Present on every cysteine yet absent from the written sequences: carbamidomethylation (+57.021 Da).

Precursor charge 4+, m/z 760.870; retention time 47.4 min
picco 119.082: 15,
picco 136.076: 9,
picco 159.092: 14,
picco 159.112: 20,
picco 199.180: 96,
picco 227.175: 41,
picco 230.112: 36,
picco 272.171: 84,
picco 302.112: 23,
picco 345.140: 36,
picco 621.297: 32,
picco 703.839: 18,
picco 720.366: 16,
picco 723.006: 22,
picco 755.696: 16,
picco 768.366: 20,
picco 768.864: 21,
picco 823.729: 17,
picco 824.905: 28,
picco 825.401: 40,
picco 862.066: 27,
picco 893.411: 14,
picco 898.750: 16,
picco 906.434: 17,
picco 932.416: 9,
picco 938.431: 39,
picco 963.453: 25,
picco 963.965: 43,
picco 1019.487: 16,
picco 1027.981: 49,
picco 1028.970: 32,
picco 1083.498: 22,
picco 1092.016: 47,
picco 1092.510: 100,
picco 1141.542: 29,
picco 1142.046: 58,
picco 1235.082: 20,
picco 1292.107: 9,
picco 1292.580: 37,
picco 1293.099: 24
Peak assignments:
y13++	768.86
y14++ +L	825.40
y16++ +NY	963.97
y18++ +QE	1092.51
y19++ +V	1142.05
y20++ +W	1235.08
y20+++	823.73
y21+++ +D	862.07
b2+ +LL	227.18
y17-H2O++	1019.49
y18-H2O++	1083.50
a2+	199.18
Imm-Y	136.08
Imm-W	159.09
Peptide call: LLTQ[Deamidated]DWVQENYLEYRQVPGSNPARY
Probability correct: 0.60
Alternative assignments: LLTQDWVQENYLEYRQVPGSNPARY picked at isotope +1, probability 0.30
The extra dalton could be deamidation or an isotope peak.
Protein match: Melanoma-associated antigen 4 (MAGEA4, P43358) | Residues: 246-270 | Species: Homo sapiens

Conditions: Material from Homo sapiens was analysed. MS/MS fragmentation: HCD.